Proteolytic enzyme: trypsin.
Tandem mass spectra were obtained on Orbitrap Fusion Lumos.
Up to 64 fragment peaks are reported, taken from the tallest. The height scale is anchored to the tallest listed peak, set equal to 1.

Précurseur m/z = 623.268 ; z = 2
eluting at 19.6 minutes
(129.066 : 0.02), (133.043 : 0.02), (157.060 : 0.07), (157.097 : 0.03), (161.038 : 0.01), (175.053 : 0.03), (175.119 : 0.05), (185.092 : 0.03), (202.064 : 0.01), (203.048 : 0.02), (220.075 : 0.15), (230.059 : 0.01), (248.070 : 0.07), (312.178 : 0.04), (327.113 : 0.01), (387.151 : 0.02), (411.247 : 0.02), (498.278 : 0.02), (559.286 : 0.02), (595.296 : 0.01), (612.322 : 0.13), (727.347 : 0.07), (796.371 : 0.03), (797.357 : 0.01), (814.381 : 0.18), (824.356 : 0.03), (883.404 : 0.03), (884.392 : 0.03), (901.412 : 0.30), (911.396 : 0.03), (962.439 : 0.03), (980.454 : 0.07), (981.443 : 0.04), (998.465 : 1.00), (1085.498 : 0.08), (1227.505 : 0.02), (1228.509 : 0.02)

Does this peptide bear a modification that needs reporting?
Yes, specifically carbamidomethylation on C1.

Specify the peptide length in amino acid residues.
Residue count: 11.

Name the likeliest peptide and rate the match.
C[Carbamidomethyl]SPSSDNSVHR
Reliability: 0.99
Next best: none close

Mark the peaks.
a_1+ 133.043; SP-CO internal 157.097; y_1+ 175.119; SP internal 185.092; a_2+ 220.075; b_2-H2O+ 230.059; b_2+ 248.070; y_2+ 312.178; b_3-H2O+ 327.113; PSSD internal 387.151; y_3+ 411.247; y_4+ 498.278; y_5-NH3+ 595.296; y_5+ 612.322; y_6+ 727.347; y_7-H2O+ 796.371; y_7-NH3+ 797.357; y_7+ 814.381; y_8-H2O+ 883.404; y_8-NH3+ 884.392; y_8+ 901.412; y_9-H2O+ 980.454; y_9-NH3+ 981.443; y_9+ 998.465; y_10+ 1085.498

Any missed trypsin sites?
It has none.

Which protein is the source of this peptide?
Cystatin domain-containing protein (g.38869, A0A1B6GQ47, Cuerna arida), residues 166 to 176 (not unique: other genes encoding it, 3).

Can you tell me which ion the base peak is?
Peak m/z 998.465 -> y_9+: the last 9 residues (PSSDNSVHR), charge 1+.

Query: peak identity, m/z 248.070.
Ion b_2+ is the peak at m/z 248.070: the first 2 residues (CS), charge 1+.